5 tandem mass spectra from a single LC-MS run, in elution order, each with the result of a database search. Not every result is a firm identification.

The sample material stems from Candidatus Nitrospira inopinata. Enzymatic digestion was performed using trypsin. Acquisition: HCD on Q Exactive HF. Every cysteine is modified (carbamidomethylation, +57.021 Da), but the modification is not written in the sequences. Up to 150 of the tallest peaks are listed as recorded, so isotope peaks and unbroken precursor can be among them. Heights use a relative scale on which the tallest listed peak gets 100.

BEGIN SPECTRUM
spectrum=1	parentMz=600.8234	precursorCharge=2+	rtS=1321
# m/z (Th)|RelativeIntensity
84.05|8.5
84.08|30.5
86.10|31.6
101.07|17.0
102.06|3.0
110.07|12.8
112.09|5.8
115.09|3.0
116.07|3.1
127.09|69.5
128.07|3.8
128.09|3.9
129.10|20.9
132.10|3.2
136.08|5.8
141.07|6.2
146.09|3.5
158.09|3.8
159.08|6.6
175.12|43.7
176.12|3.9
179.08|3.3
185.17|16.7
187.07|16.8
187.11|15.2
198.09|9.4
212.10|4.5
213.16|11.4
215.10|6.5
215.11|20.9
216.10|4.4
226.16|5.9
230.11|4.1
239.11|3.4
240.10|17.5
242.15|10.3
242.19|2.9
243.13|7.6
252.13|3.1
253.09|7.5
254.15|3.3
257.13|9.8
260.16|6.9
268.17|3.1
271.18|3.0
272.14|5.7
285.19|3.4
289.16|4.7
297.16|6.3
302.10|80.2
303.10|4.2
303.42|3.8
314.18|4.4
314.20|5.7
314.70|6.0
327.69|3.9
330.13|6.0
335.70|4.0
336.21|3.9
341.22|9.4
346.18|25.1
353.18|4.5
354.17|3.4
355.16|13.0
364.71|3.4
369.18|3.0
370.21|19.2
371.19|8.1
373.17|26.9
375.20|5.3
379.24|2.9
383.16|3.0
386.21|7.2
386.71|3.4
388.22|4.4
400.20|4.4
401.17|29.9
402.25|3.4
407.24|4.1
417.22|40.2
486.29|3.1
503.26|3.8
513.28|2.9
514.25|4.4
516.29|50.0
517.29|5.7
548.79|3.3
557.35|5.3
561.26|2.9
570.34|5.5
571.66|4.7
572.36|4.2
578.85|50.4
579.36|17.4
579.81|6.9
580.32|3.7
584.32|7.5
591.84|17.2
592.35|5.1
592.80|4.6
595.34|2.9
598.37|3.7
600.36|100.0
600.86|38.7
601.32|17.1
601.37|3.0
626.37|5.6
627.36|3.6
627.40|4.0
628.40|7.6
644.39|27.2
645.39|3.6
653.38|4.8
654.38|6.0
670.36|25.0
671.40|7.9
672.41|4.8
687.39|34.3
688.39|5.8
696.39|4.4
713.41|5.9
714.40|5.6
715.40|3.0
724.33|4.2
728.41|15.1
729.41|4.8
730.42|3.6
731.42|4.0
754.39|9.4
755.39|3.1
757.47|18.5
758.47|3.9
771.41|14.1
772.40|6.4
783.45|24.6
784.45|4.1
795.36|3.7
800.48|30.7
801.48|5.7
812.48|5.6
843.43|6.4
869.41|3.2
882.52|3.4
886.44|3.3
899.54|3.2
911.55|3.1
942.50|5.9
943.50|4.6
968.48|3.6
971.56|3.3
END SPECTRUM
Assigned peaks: y1 +R 175.12, y2 +N 289.16, y3 +G 346.18, y4 +A 417.22, y5 +V 516.29, y6 +K[+43.0058] 687.39, y7 +I 800.48, y8 +V 899.54, b2 +AD 187.07, b3 +D 302.10, b4 +V 401.17, b5 +I 514.25, y1-17 158.09, y2-17 272.14, y4-17 400.20, y6-17 670.36, y7-17 783.45, y8-17 882.52, b4-18 383.16, a2 159.08, a4 373.17, int(DDV) 330.13, imm L/I 86.10, imm R-17 112.09, y1 isotope 176.12, b3 isotope 303.10, y5 isotope 517.29, y6 isotope 688.39, y7-17 isotope 784.45, y7 isotope 801.48
Candidates, best first:
1. ADDVIK[+43.0058]VAGNR (highly likely, 90%)
Formula: C49H85N17O18; Precursor error: +5.3 ppm; Cleavages seen: 9 of 10; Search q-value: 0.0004; From protein: Acetate--CoA ligase (acsA, A0A0S4KXB3); Observed mass: 1199.632 Da

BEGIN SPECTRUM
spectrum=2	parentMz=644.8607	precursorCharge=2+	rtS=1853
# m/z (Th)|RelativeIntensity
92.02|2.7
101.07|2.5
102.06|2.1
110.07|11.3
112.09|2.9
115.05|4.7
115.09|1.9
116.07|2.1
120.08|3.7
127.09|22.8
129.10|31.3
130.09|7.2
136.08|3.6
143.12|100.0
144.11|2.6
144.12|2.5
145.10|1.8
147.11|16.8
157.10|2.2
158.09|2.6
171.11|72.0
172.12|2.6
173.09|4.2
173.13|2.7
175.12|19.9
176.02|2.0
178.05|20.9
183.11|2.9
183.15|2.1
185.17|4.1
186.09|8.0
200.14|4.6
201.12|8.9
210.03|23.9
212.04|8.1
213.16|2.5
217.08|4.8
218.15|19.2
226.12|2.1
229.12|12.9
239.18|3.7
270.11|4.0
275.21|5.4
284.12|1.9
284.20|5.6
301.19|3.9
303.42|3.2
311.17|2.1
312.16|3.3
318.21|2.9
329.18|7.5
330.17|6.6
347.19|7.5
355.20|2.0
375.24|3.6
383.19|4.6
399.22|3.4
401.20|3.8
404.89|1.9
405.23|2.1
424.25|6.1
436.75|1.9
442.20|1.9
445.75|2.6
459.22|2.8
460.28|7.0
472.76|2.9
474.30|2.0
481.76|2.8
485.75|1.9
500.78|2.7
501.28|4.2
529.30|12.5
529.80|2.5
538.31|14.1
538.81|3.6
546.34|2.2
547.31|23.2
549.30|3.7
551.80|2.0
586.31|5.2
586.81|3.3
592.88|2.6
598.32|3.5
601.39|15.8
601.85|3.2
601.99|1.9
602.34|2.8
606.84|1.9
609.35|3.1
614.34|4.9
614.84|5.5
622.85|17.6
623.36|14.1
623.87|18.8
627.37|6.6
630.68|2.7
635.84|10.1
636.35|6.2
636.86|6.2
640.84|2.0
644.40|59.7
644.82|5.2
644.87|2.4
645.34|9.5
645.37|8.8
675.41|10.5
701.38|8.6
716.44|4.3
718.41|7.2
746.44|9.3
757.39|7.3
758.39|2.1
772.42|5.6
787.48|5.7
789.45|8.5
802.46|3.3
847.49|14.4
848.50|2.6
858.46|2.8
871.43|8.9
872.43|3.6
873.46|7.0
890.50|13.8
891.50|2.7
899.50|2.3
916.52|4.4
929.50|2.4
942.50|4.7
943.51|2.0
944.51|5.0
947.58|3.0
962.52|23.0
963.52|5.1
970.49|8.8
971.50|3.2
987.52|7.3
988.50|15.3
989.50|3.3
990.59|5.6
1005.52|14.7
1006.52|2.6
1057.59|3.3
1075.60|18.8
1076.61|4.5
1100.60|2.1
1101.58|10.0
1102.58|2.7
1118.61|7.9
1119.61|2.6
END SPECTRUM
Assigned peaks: y1 +K 147.11, y2 +A 218.15, y3 +E 347.19, y4 +L 460.28, y5 +S 547.31, y6 +K[+43.0058] 718.41, y7 +A 789.45, y8 +T 890.50, y8^2+ 445.75, y9 +D 1005.52, y10 +L 1118.61, b2 +AV 171.11, b3 +L 284.20, b4 +D 399.22, y1-18 129.10, y1-17 130.09, y2-18 200.14, y2-17 201.12, y3-18 329.18, y3-17 330.17, y5-18 529.30, y6-17 701.38, y7-17 772.42, y8-17 873.46, y8-18^2+ 436.75, y9-18 987.52, y9-17 988.50, y10-18 1100.60, y10-17 1101.58, a2 143.12, int(TA-28) 145.10, int(TA) 173.09, int(VL-28) 185.17, int(VL) 213.16, int(DT) 217.08, int(LD) 229.12, int(LDTA) 401.20, int(DTAK[+43.0058]) 459.22, imm E 102.06, a2 isotope 144.12, b2 isotope 172.12, y8 isotope 891.50, y9-17 isotope 989.50, y9 isotope 1006.52, y10-17 isotope 1102.58, y10 isotope 1119.61
Candidates, best first:
1. AVLDTAK[+43.0058]SLEAK (highly likely, 90%)
Formula: C55H97N15O20; Precursor error: +2.6 ppm; Cleavages seen: 10 of 11; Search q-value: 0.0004; From protein: Cysteine desulfurase IscS (iscS, A0A0S4KQP1); Observed mass: 1287.707 Da

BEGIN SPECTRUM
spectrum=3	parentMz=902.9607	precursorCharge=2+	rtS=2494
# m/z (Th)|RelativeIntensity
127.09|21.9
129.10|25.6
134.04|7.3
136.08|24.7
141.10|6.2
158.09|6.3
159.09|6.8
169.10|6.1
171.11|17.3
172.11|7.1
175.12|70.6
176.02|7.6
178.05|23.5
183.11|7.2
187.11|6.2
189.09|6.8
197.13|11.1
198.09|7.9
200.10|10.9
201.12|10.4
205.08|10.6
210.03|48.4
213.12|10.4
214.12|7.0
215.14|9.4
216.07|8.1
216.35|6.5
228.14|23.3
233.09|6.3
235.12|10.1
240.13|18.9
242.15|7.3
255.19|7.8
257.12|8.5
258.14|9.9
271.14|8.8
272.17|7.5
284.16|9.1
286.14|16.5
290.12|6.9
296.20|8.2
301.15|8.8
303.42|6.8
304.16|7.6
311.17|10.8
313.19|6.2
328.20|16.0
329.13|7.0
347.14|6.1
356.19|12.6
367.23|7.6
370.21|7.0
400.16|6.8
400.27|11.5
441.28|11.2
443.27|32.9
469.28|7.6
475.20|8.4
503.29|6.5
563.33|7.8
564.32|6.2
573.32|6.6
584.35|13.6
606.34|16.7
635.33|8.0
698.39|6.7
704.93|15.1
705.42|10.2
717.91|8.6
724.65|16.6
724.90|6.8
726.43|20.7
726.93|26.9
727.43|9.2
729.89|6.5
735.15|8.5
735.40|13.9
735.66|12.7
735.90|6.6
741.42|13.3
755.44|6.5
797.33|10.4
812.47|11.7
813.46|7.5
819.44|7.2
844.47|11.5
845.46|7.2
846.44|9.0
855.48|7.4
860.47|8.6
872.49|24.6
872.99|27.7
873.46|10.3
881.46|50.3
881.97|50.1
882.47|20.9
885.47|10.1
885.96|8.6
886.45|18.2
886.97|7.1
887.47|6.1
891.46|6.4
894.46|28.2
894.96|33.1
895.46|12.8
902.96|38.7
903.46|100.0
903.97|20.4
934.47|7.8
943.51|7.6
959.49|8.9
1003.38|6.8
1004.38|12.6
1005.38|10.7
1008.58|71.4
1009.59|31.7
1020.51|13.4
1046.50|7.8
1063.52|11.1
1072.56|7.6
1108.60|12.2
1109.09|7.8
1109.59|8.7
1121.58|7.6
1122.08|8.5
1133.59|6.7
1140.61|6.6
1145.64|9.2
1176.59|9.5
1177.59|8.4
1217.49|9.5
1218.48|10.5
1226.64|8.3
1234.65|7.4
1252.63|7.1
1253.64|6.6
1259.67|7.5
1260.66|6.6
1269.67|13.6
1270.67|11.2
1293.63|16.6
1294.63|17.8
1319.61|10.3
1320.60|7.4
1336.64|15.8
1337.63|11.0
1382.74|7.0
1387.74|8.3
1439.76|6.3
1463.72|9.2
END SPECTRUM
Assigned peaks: y1 +R 175.12, y7 755.44, y8 +G 812.47, y10 +PV 1008.58, y11 +H 1145.64, y11^2+ 573.32, y12 +N 1259.67, y14 +GA 1387.74, y15^2+ +A 729.89, b3 +[+43.0058]-AMT 347.14, b5 +AG 475.20, b8 +ANH 797.33, y1-17 158.09, y11-18^2+ 564.32, b3-18 329.13, b4-18 400.16, prec-17^2+ 894.46, prec^2+ 902.96, y8 isotope 813.46, prec-17^2+ isotope 894.96, prec-17^2+ 2nd isotope 895.46, y10 isotope 1009.59
Candidates, best first:
1. [+43.0058]-AMTAGANHPVGPLALADR (less likely, 35%)
Observed mass: 1803.907 Da

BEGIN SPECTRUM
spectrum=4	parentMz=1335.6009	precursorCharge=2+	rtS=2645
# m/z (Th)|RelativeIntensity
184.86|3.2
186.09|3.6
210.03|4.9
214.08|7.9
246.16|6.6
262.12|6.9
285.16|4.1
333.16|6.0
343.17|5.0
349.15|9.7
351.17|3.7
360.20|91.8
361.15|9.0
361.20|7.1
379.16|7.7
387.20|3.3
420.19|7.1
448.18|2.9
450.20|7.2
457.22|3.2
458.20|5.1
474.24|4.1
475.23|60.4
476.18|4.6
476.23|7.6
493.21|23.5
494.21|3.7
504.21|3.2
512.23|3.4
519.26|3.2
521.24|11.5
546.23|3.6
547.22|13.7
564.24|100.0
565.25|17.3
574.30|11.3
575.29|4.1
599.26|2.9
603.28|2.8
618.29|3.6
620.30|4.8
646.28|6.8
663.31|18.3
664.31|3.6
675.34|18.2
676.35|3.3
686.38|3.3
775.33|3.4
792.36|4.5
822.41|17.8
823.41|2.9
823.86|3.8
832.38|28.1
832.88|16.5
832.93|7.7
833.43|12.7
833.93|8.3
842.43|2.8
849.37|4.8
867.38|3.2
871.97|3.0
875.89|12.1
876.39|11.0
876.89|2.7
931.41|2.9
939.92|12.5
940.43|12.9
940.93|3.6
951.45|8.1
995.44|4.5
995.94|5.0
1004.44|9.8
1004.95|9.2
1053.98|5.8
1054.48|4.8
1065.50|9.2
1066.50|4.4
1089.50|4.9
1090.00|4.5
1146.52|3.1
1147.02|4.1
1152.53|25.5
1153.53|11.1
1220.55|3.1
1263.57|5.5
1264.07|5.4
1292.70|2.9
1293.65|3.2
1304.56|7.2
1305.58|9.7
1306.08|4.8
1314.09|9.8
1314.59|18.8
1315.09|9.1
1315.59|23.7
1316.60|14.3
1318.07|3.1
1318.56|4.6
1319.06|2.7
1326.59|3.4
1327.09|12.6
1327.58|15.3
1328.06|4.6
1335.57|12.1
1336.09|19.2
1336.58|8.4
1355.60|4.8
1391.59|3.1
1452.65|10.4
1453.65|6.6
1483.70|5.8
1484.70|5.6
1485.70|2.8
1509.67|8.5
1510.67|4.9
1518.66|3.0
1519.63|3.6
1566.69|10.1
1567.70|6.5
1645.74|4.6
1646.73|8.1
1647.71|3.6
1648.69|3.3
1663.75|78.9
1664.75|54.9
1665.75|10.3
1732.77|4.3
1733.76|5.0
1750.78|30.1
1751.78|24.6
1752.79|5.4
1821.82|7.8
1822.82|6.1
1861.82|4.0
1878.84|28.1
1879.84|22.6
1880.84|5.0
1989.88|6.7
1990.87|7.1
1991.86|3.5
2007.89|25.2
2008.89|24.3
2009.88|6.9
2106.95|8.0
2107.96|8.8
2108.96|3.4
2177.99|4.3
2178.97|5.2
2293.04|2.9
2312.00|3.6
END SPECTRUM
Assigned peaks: y2 +AR 246.16, y3 +N 360.20, y4 +D 475.23, y5 +V 574.30, y6 +T 675.34, y7 +F 822.41, y8 +E 951.45, y9 +N 1065.50, y10 +S 1152.53, y11 +Y 1315.59, y12 +H 1452.65, y13 +G 1509.67, y14 +G 1566.69, y15 +P 1663.75, y15^2+ 832.38, y16 +S 1750.78, y16^2+ 875.89, y17 +A 1821.82, y18 +G 1878.84, y18^2+ 939.92, y19 +E 2007.89, y19^2+ 1004.44, y20 +V 2106.95, y20^2+ 1053.98, y21 +A 2177.99, y21^2+ 1089.50, y22^2+ +N 1146.52, y24^2+ +SF 1263.57, b3 +[+43.0058]-TSF 379.16, b4 +N 493.21, b5 +A 564.24, b6 +V 663.31, b7 +E 792.36, b8 +G 849.37, b14 1355.60, b15 +Y 1518.66, y3-17 343.17, y4-18 457.22, y4-17 458.20, y15-18 1645.74, y15-17 1646.73, y15-17^2+ 823.86, y16-18 1732.77, y16-17 1733.76, y16-17^2+ 867.38, y18-17 1861.82, y18-17^2+ 931.41, y19-18 1989.88, y19-18^2+ 995.44, b2-18 214.08, b3-18 361.15, b4-17 476.18, b5-18 546.23, b5-17 547.22, b6-17 646.28, b7-17 775.33, a3 351.17, prec-18^2+ 1326.59, prec-17^2+ 1327.09, int(NA) 186.09, int(FN) 262.12, int(NAV) 285.16, int(FNA) 333.16, int(SFN) 349.15, int(SFNA) 420.19, int(PGGHY) 512.23, int(PGGHYS) 599.26, y3 isotope 361.20, y4 isotope 476.23, b4 isotope 494.21, b5 isotope 565.25, b6 isotope 664.31, y6 isotope 676.35, y7 isotope 823.41, y15^2+ isotope 832.88, y16^2+ isotope 876.39, y16^2+ 2nd isotope 876.89, y18^2+ isotope 940.43, y18^2+ 2nd isotope 940.93, y19-18^2+ isotope 995.94, y19^2+ isotope 1004.95, y20^2+ isotope 1054.48, y9 isotope 1066.50, y21^2+ isotope 1090.00, y22^2+ isotope 1147.02, y10 isotope 1153.53, y24^2+ isotope 1264.07, y11 isotope 1316.60, prec-17^2+ isotope 1327.58, y12 isotope 1453.65, y13 isotope 1510.67, y14 isotope 1567.70, y15 isotope 1664.75, y15 2nd isotope 1665.75, y16 isotope 1751.78, y16 2nd isotope 1752.79, y17 isotope 1822.82, y18 isotope 1879.84, y18 2nd isotope 1880.84, y19-18 isotope 1990.87, y19-18 2nd isotope 1991.86, y19 isotope 2008.89, y19 2nd isotope 2009.88, y20 isotope 2107.96, y20 2nd isotope 2108.96
Candidates, best first:
1. [+43.0058]-TSFNAVEGASPGGHYSNEFTVDNAR (highly likely, 90%)
Formula: C113H164N34O42; Precursor error: +4.9 ppm; Cleavages seen: 22 of 24; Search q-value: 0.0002; From protein: Short chain amide porin (NITINOP_2921, A0A0S4KUZ2); Observed mass: 2669.187 Da

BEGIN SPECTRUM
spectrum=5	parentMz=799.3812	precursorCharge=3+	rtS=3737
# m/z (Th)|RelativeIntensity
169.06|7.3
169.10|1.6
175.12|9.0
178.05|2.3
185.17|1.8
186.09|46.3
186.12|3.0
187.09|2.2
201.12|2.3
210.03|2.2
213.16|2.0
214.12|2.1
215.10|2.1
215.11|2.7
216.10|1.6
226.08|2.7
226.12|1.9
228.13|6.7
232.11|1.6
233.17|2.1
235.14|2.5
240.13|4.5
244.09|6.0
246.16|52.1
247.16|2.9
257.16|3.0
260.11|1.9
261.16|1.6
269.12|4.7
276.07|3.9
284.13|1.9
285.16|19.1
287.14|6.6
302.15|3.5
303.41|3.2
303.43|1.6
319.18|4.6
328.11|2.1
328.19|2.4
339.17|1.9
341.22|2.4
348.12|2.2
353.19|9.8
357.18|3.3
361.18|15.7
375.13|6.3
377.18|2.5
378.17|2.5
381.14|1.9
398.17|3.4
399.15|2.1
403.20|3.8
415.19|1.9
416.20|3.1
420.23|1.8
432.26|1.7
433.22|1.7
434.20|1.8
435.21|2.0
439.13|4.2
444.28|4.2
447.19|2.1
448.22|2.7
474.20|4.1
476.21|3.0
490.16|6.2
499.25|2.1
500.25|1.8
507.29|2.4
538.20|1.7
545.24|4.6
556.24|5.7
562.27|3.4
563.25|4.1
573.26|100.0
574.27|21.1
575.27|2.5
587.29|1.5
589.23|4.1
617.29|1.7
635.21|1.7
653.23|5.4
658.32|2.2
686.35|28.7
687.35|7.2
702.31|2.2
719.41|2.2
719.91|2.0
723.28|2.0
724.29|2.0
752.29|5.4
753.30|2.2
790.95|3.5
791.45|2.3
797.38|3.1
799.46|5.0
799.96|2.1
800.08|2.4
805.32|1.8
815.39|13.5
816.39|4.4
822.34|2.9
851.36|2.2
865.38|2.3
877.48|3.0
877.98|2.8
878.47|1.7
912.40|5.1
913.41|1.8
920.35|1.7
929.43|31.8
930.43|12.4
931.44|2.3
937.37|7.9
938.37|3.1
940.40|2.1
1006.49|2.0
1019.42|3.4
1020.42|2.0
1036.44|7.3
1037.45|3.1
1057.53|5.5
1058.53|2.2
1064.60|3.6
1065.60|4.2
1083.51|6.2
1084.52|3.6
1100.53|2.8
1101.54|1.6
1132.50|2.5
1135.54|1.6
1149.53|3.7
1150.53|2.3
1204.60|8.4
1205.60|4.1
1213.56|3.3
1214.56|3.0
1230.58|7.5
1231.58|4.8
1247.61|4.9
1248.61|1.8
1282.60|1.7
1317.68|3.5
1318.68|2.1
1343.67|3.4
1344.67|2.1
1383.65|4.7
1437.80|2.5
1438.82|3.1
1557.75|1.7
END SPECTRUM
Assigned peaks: y1 +R 175.12, y2 +A 246.16, y3 +D 361.18, y4 +D 476.21, y5 +P 573.26, y5^2+ 287.14, y6 +I 686.35, y7 +E 815.39, y8 +N 929.43, y9 +K[+43.0058] 1100.53, y10 +F 1247.61, b2 +AN 186.09, b3 +V 285.16, b4 +Y 448.22, b5 +D 563.25, b6 +C 723.28, b7 +V 822.34, b8 +D 937.37, b9 +V 1036.44, b10 +I 1149.53, y5-17 556.24, y7-18 797.38, y8-17 912.40, y9-17 1083.51, y10-17 1230.58, y11-17 1343.67, y13-17 1557.75, b2-17 169.06, b5-18 545.24, b7-17 805.32, b8-17 920.35, b9-17 1019.42, b10-17 1132.50, a3 257.16, a4 420.23, int(VI-28) 185.17, int(NV-28) 186.12, int(VI) 213.16, int(NV) 214.12, int(VD) 215.10, int(NE-28) 216.10, int(NE-18) 226.08, int(CV-28) 232.11, int(IF-28) 233.17, int(NE) 244.09, int(CV) 260.11, int(IF) 261.16, int(DC) 276.07, int(FK[+43.0058]) 319.18, int(PDD) 328.11, int(DVI) 328.19, int(NEI-18) 339.17, int(NEI) 357.18, int(DCV) 375.13, int(NVY) 377.18, int(VYD) 378.17, int(PDDA) 399.15, int(K[+43.0058]NE) 415.19, int(IFK[+43.0058]) 432.26, int(FK[+43.0058]N) 433.22, int(YDC) 439.13, int(CVDV) 474.20, int(DCVD) 490.16, int(VYDC) 538.20, int(FK[+43.0058]NE) 562.27, b2 isotope 187.09, y2 isotope 247.16, y5 isotope 574.27, y5 2nd isotope 575.27, y6 isotope 687.35, y7 isotope 816.39, y8-17 isotope 913.41, y8 isotope 930.43, y8 2nd isotope 931.44, b8 isotope 938.37, b9-17 isotope 1020.42, b9 isotope 1037.45, y9 isotope 1101.54, b10 isotope 1150.53, y10-17 isotope 1231.58, y10 isotope 1248.61, y11-17 isotope 1344.67
Candidates, best first:
1. ANVYDCVDVIFK[+43.0058]NEIPDDAR (highly likely, 90%)
Formula: C103H158N28O36S; Precursor error: +4.3 ppm; Cleavages seen: 18 of 19; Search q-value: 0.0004; From protein: Plastocyanin-like domain-containing protein (NITINOP_0723, A0A0S4KVS0); Observed mass: 2395.122 Da